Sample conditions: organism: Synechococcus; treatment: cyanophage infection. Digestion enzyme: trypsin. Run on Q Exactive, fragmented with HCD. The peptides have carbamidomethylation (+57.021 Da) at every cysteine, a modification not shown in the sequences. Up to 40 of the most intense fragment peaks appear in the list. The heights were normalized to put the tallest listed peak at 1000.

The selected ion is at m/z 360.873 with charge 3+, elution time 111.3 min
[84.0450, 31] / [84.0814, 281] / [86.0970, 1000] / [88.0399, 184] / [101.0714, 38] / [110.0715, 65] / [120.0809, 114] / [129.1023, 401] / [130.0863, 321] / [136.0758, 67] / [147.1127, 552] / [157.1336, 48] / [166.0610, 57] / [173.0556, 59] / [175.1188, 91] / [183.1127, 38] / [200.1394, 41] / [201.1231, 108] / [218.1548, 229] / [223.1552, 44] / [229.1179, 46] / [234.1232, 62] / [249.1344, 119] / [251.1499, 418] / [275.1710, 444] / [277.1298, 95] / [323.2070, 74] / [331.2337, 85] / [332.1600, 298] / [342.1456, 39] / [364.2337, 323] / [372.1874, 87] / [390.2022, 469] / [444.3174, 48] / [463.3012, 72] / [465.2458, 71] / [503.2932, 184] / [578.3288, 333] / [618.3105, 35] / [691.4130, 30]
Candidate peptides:
  LHLVDLDGAK 99%
Mods: none; Elemental formula: C48H81N13O15; Calculated monoisotopic mass: 1079.5975 Da; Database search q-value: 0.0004; Measured neutral mass: 1079.597 Da; Residues the ladder does not order: L1-H2, G8-A9
Assigned peaks:
imm. K-NH3 84.0814
imm. L/I 86.0970
imm. D 88.0399
imm. H 110.0715
y1-H2O 129.1023
y1-NH3 130.0863
y1 147.1127
int DG 173.0556
y2-H2O 200.1394
y2-NH3 201.1231
a2 223.1552
int DL 229.1179
b2 251.1499
y3 275.1710
b3 364.2337
y4-H2O 372.1874
y4 390.2022
b4 463.3012
int HLVD 465.2458
b5 578.3288
y6 618.3105
b6 691.4130